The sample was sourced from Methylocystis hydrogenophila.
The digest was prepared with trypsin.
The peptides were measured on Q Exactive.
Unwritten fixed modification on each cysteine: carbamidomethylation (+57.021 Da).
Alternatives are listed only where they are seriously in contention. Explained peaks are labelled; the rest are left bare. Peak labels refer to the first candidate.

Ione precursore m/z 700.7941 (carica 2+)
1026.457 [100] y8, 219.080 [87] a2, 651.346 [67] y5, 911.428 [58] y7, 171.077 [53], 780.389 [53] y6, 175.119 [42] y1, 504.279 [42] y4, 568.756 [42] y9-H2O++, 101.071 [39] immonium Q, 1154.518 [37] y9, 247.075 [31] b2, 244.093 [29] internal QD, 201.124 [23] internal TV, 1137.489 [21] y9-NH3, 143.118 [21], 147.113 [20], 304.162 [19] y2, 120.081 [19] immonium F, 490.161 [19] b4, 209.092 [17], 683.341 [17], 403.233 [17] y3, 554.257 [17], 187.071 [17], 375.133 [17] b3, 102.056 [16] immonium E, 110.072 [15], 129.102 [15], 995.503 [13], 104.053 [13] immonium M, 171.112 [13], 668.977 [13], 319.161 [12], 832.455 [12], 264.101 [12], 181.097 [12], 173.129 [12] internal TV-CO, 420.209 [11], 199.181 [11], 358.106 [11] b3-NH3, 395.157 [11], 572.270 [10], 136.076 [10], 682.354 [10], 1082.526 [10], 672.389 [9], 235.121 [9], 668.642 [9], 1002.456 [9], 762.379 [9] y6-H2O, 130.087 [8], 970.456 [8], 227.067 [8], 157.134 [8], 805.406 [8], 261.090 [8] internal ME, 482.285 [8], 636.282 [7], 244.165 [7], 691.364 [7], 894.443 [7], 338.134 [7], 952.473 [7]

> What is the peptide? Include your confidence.
DMQDMEFTVER [firm]

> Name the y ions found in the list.
y1, y2, y3, y4, y5, y6, y7, y8 and y9.

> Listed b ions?
b2, b3 and b4.

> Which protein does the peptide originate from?
Pyruvate, phosphate dikinase (ppdK, A0A9W6GSG4, Methylocystis echinoides), residues 333 to 343; number of other genes with the same peptide: 2.

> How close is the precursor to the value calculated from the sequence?
With a calculated m/z of 700.7947, the error comes to -0.8 ppm.